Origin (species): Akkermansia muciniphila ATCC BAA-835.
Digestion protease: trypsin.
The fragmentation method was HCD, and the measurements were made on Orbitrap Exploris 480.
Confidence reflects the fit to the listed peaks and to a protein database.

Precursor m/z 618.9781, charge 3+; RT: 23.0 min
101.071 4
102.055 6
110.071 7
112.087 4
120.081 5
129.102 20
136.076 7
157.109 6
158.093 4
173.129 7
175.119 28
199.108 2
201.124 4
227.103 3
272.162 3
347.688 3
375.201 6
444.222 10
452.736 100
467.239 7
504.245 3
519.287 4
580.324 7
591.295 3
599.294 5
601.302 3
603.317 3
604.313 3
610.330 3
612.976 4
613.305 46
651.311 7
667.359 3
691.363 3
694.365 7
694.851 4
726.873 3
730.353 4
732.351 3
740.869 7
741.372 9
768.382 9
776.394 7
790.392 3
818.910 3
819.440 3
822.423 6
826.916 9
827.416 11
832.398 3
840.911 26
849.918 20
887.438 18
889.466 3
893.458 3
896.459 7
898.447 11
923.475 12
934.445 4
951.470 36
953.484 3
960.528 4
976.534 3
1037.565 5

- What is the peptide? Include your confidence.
  RYFLNQEPRFEAER
Confidence: high, 99%
Other possibilities: none close

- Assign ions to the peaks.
  101.071 immonium Q
102.055 immonium E
112.087 immonium R-NH3
120.081 immonium F
136.076 immonium Y
157.109 y1-H2O
158.093 y1-NH3
175.119 y1
199.108 int. EP-CO
227.103 int. EP
347.688 b5++
375.201 y3
444.222 y7-NH3++
452.736 y7++
467.239 b3
504.245 y4
580.324 b4
612.976 p-H2O+++
613.305 p-NH3+++
651.311 y5
694.365 b5
694.851 y11++
730.353 int. PRFEAE
732.351 b11-NH3++
740.869 b11++
741.372 b11++ isotope
768.382 y12++
776.394 b12++
790.392 y6-NH3
822.423 b6
832.398 b13-NH3++
840.911 b13++
849.918 y13++
887.438 y7-NH3
923.475 a7
934.445 b7-NH3
951.470 b7